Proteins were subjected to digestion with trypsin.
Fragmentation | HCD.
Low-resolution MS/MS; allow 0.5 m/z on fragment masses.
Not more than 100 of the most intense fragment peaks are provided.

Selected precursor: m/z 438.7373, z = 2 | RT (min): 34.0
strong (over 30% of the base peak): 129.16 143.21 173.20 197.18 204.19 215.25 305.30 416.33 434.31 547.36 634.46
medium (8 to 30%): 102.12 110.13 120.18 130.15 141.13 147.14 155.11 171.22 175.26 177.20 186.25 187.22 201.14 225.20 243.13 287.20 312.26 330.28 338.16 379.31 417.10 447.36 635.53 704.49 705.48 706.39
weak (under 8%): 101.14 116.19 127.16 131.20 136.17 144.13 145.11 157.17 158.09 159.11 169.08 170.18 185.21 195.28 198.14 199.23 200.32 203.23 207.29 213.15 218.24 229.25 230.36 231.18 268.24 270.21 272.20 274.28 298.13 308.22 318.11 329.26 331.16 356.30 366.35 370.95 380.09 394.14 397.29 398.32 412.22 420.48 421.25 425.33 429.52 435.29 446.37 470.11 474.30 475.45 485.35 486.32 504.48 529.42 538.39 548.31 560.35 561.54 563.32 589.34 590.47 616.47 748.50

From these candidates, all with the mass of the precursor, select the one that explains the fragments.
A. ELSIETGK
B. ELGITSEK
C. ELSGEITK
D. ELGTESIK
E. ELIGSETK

Final answer: A, ELSIETGK.

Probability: 99%
Annotation: 102.12 a1, 129.16 y1-H2O, 147.14 y1, 186.25 y2-H2O, 204.19 y2, 215.25 a2, 225.20 b2-H2O, 243.13 b2, 287.20 y3-H2O, 305.30 y3, 312.26 b3-H2O, 330.28 b3, 425.33 b4-H2O, 434.31 y4, 435.29 y4+i, 547.36 y5, 548.31 y5+i, 634.46 y6, 635.53 y6+i